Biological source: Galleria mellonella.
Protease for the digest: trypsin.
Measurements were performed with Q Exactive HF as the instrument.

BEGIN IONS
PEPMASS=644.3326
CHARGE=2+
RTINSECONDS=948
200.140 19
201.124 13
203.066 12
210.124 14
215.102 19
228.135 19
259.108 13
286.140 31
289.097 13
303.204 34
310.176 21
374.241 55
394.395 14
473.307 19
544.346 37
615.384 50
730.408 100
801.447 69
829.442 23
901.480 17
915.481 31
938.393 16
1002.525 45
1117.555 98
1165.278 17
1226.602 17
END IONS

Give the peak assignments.
303.204 [y3 +GVK]; 374.241 [y4 +A]; 473.307 [y5 +V]; 544.346 [y6 +A]; 615.384 [y7 +A]; 730.408 [y8 +D]; 801.447 [y9 +A]; 915.481 [y10 +N]; 1002.525 [y11 +S]; 1117.555 [y12 +D]; 286.140 [b3 +AVD]; 203.066 [int DS]; 215.102 [int VD]; 228.135 [int VAG]

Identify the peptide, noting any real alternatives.
AVDSNADAAVAGVK
Certainty: near certain